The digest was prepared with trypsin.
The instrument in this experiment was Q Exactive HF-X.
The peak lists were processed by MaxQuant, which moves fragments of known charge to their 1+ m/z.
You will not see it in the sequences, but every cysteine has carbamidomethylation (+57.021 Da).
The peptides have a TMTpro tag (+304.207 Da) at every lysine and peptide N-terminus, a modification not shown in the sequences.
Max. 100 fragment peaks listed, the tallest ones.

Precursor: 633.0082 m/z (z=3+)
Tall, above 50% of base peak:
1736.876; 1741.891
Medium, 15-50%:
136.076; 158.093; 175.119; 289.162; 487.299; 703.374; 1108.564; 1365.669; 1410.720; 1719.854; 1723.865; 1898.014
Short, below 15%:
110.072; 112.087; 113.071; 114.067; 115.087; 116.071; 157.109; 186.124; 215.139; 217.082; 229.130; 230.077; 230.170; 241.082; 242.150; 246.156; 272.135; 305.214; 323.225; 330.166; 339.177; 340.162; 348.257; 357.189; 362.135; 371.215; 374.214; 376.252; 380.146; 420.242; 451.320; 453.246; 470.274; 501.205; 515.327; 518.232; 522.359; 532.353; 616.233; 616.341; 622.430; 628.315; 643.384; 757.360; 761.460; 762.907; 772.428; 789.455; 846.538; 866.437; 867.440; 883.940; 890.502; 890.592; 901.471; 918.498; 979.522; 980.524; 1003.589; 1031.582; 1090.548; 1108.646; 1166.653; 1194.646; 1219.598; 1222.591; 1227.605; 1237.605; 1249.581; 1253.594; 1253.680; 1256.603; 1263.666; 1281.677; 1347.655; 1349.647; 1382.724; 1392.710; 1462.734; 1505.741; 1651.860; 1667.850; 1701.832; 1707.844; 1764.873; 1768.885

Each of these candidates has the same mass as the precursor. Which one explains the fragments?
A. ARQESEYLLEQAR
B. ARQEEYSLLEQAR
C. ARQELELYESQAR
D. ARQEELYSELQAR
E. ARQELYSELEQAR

Candidate D.

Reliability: 99%
Peak assignments: y1 = 175.119, b9 = 1410.720, y6 = 703.374, imm(Y) = 136.076, y4 = 487.299, y11 = 1365.669, y1-17 = 158.093, y9 = 1108.564, b5 = 918.498, b1 = 376.252, y7 isotope = 867.440, y7 = 866.437, b8 = 1281.677, a9 = 1382.724, y10 = 1237.605, b3-17 = 643.384, b7 = 1194.646, imm(R-17) = 112.087, b5-17 = 901.471, b6 = 1031.582, y8 = 979.522, b4-17 = 772.428, b2 = 532.353, b9-18 = 1392.710, y2 = 246.156, tag ion = 305.214, b2-17 = 515.327, int. LQ = 242.150, y2-17 = 229.130, y5 = 616.341, int. SE = 217.082, b8-18 = 1263.666, a5 = 890.502, a4 = 761.460, a1 = 348.257, b4 = 789.455, y3 = 374.214, y3-17 = 357.189, y11-18 = 1347.655, y1-18 = 157.109, a6 = 1003.589, y10-18 = 1219.598, y9-18 = 1090.548, int. SEL = 330.166, b11 = 1651.860, int. YSE = 380.146, y4-17 = 470.274, a8 = 1253.680, int. YSE-18 = 362.135, a7 = 1166.653